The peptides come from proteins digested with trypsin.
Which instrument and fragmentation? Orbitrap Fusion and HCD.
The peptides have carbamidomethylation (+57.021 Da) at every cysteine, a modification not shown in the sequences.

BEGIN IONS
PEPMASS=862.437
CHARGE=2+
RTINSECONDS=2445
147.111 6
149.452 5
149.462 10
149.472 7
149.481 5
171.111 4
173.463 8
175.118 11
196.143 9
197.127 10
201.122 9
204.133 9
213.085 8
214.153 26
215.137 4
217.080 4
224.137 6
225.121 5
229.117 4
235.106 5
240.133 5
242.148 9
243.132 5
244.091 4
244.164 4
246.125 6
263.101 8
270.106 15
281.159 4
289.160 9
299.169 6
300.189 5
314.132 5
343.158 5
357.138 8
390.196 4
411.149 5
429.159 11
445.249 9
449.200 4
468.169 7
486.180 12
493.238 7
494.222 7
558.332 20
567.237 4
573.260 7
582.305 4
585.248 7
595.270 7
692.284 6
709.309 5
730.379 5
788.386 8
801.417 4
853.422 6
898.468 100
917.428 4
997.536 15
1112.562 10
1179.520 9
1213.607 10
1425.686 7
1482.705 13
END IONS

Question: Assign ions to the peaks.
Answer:
175.118	y1 +R
289.160	y3 +GG
445.249	y5 +GV
558.332	y6 +I
730.379	y8 +GD
801.417	y9 +A
898.468	y10 +P
997.536	y11 +V
1112.562	y12 +D
1213.607	y13 +T
1425.686	y15 +PD
1482.705	y16 +G
242.148	b2 +QI
299.169	b3 +G
224.137	b2-H2O
225.121	b2-NH3
281.159	b3-H2O
493.238	b5-H2O
494.222	b5-NH3
595.270	b6-NH3
709.309	b7-H2O
214.153	a2
853.422	prec-H2O++
171.111	internal-IG
197.127	internal-VP
201.122	internal-DI-CO
213.085	internal-PD
217.080	internal-DT
229.117	internal-DI
244.091	internal-AGD
270.106	internal-GPD
314.132	internal-PDT
343.158	internal-GDIG
429.159	internal-PDTD

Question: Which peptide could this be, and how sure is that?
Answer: QIGPDTDVPAGDIGVGGR, almost certain

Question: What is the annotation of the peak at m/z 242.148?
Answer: The annotation at m/z 242.148 is b2, which stands for the first 2 residues (QI), charge 1+.

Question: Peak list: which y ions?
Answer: y1, y3, y5, y6, y8, y9, y10, y11, y12, y13, y15 and y16.

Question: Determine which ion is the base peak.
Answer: Ion y10 is the peak at m/z 898.468: the last 10 residues (PAGDIGVGGR), charge 1+.

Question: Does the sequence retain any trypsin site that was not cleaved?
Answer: There are none.